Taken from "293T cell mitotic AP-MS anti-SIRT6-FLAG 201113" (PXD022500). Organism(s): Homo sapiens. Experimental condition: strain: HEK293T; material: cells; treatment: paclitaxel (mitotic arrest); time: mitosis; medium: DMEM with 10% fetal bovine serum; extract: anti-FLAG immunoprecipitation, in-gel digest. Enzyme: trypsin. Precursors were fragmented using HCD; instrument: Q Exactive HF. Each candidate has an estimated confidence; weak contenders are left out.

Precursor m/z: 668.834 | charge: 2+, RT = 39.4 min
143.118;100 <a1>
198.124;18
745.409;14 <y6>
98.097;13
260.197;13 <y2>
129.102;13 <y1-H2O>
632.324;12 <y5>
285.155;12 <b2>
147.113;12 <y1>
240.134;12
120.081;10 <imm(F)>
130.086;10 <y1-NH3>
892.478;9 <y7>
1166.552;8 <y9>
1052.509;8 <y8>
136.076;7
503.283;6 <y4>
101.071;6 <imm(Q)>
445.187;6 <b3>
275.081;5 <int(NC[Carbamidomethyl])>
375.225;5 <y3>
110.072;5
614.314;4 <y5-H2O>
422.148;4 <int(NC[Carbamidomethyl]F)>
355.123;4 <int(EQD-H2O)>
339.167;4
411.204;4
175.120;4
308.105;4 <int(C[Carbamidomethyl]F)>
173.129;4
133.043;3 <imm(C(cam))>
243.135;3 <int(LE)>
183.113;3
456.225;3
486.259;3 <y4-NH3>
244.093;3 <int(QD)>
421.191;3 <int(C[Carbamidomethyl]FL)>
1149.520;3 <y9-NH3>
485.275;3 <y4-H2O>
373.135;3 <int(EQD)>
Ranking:
1. [Carbamidomethyl]-LNC[Carbamidomethyl]FLEQDLK [90%]
Formula: C58H93N15O19S | Calculated mass: 1335.6493 Da | Share of listed intensity explained: 79% | Protein match: Kinesin-like protein KIF11 (KIF11, P52732) | Position in protein: 909-918